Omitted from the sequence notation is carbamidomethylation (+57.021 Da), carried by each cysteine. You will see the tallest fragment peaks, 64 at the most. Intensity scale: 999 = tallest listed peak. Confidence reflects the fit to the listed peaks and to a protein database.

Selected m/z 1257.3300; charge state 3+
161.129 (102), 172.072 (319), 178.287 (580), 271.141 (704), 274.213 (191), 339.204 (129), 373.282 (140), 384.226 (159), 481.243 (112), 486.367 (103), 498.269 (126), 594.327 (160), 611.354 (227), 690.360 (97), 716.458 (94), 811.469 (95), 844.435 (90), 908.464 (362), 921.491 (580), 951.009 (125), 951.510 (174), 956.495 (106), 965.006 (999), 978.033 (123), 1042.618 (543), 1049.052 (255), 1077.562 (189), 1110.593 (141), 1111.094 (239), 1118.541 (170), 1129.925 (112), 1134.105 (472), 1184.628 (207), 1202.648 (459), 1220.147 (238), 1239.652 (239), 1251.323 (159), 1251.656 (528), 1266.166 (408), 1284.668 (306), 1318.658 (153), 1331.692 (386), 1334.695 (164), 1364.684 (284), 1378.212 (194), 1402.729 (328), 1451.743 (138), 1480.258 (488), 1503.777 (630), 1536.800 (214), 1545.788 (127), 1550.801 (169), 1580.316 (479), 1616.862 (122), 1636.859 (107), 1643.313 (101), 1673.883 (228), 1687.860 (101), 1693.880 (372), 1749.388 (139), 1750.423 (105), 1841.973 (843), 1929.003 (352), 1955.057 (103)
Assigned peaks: none
Putative peptide: no confident match

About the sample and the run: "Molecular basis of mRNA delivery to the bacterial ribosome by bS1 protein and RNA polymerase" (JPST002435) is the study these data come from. Sample origin: Escherichia coli. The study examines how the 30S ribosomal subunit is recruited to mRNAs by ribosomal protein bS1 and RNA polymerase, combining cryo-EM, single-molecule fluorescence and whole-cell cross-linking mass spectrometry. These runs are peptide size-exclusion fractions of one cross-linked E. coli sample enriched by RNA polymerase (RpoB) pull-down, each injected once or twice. Digestion was done with trypsin. Acquisition details: instrument Orbitrap Fusion Lumos, fragmentation HCD.